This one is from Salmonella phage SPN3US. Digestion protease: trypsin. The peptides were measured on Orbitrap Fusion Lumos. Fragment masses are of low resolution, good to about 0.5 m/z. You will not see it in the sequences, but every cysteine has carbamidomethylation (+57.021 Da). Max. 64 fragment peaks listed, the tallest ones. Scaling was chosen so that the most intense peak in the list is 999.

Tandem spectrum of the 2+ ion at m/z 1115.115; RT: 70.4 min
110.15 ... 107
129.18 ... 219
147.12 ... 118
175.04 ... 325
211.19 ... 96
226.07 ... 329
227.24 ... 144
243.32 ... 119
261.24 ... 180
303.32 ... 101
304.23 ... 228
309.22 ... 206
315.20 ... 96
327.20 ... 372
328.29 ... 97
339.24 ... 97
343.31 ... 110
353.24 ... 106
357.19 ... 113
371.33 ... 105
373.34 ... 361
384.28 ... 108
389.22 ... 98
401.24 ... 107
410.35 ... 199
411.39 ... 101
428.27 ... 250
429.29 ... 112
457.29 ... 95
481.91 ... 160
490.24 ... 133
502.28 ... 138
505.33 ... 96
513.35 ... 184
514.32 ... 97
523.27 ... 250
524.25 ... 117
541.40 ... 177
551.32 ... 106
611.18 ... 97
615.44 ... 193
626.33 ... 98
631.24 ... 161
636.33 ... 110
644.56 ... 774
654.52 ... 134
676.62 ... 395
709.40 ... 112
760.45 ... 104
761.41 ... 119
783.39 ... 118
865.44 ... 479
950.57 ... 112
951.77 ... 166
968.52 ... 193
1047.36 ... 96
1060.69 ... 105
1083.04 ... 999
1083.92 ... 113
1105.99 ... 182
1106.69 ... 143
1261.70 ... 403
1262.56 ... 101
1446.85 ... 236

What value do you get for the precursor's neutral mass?
Evaluating 2 × (m/z − 1.00728) gives 2228.215 Da.

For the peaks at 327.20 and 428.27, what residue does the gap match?
Gap: 101.07 | Match: threonine (T) | Residue mass: 101.05

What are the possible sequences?
PQTTLLEGKPLADHLLEPTR - firm, 99%

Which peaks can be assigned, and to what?
175.04 y(1)+ +R; 373.34 y(3)+ +PT; 502.28 y(4)+ +E; 615.44 y(5)+ +L; 865.44 y(7)+ +HL; 1261.70 y(11)+; 1446.85 y(13)+ +GK; 226.07 b(2)+ +PQ; 327.20 b(3)+ +T; 428.27 b(4)+ +T; 541.40 b(5)+ +L; 654.52 b(6)+ +L; 783.39 b(7)+ +E; 968.52 b(9)+ +GK; 309.22 b(3)-H2O+; 410.35 b(4)-H2O+; 523.27 b(5)-H2O+; 636.33 b(6)-H2O+; 950.57 b(9)-H2O+; 513.35 a(5)+; 626.33 a(6)+; 1105.99 parent-H2O++; 110.15 imm. H; 1262.56 y(11)+ iso1

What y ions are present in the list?
y1, y3, y4, y5, y7, y11 and y13.

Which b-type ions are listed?
b2, b3, b4, b5, b6, b7 and b9.

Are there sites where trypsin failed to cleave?
No missed sites.